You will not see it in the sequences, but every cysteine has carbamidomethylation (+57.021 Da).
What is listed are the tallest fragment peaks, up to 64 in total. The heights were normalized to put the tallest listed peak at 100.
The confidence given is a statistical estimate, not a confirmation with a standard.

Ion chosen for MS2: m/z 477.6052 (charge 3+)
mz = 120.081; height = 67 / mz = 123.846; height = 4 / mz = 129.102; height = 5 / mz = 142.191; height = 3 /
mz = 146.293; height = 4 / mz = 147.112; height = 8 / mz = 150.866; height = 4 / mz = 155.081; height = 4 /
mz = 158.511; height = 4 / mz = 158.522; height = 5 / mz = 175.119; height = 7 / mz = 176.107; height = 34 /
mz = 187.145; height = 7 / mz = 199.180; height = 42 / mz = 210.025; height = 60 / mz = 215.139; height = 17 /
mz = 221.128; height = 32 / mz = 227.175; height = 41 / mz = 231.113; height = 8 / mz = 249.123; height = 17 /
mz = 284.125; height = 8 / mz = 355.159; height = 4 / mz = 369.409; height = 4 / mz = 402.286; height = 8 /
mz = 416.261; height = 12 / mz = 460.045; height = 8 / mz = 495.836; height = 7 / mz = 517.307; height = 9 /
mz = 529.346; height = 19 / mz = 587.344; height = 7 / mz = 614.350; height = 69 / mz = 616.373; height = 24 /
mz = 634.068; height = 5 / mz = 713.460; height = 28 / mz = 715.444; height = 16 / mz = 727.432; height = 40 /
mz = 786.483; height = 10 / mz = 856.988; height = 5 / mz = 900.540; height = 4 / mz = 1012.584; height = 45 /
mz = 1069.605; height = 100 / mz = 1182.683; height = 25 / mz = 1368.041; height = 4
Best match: FTLGPEAVVDKVR
Estimated confidence: near certain, 99%
Next best: none
Molecular formula: C65H107N17O19
Monoisotopic mass: 1429.7929 Da
Error: +0.6 ppm
Backbone bonds with an ion: 9 of 12
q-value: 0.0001
Species: Escherichia coli
Order not fixed by the main ion series: F1-T2, P5-E6, K11-V12
Peak identities:
y1: 175.119
y3: 402.286
y4: 517.307
y5: 616.373
y6: 715.444
y7: 786.483
y9: 1012.584
y10: 1069.605
y11: 1182.683
b2: 249.123
b2-H2O: 231.113
a2: 221.128
int. GP: 155.081
int. TL-CO: 187.145
int. TL: 215.139
int. GPE: 284.125
int. GPEA: 355.159
imm. F: 120.081

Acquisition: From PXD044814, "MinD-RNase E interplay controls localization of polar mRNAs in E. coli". Taxon: Escherichia coli. Sample conditions: strain: chi1488 (minicell-producing); material: minicells (cell poles); extract: anti-GFP pull-down of MS2-GFP-bound RNA, on-bead tryptic digest. Digestion was done with trypsin. Instrument of acquisition: Q Exactive Plus. Fragments with a clear isotope pattern were recalculated as singly charged ions.